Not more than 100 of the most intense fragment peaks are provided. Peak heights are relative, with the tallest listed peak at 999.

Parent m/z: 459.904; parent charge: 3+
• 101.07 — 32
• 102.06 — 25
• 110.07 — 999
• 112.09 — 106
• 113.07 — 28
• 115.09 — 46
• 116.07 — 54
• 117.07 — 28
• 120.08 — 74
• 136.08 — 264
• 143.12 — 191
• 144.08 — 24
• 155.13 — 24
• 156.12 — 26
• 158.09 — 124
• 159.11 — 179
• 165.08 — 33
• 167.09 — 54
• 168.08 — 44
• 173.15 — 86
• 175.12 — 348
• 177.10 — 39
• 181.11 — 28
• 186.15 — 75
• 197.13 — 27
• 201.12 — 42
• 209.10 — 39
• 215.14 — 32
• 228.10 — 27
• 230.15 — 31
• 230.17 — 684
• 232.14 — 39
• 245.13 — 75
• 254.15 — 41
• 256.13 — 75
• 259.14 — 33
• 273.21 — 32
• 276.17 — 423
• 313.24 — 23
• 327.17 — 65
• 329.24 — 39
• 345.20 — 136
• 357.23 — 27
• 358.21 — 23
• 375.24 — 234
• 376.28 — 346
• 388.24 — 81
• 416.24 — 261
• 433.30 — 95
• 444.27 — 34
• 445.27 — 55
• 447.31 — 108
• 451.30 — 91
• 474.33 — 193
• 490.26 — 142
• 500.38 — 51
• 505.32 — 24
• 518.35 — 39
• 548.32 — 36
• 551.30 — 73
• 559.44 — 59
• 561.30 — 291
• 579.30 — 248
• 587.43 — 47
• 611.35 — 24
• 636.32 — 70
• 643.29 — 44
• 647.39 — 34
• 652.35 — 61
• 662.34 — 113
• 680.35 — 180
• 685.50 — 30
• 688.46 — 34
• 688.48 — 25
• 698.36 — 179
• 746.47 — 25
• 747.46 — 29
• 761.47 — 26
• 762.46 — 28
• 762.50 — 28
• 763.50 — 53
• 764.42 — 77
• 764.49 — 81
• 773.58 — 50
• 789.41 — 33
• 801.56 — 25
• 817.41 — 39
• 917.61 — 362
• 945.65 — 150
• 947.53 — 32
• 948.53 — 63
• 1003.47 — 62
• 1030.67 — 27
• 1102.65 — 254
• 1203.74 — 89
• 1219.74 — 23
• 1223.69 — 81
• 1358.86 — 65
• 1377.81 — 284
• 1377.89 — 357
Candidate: [TMT6plex]-DAYTHADLSR, probability 99%
Calculated mass: 1376.6887 Da
Cleavages seen: 8 of 9
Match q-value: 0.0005
Source protein: Ribulose bisphosphate carboxylase large chain, chromosomal (cbbL1, Q0K1E0)
Peak annotations: 110.07 -> Imm-H; 112.09 -> Imm-R-NH3; 136.08 -> Imm-Y; 158.09 -> y1-NH3; 175.12 -> y1; 230.17 -> whole tag; 245.13 -> y2-NH3; 345.20 -> b1; 357.23 -> y3-H2O; 358.21 -> y3-NH3; 375.24 -> y3; 388.24 -> a2; 416.24 -> b2; 490.26 -> y4; 551.30 -> a3; 561.30 -> y5; 579.30 -> b3; 652.35 -> a4; 662.34 -> b4-H2O; 680.35 -> b4; 698.36 -> y6; 789.41 -> a5; 817.41 -> b5; 1003.47 -> b7

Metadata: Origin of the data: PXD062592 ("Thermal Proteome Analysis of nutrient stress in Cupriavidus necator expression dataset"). Sample from Cupriavidus necator H16. Cells lysed in urea or heated over a 30–100 °C gradient then lysed; tryptic digestion, TMT-10plex labelling for thermal profiling; nano-LC C18, 300 min gradient; Q Exactive positive mode, top-12 DDA HCD; MaxQuant search. Proteolysis: trypsin. The instrument in this experiment was Q Exactive. Processing: isotope clusters collapsed and converted to charge 1; other peaks left as measured.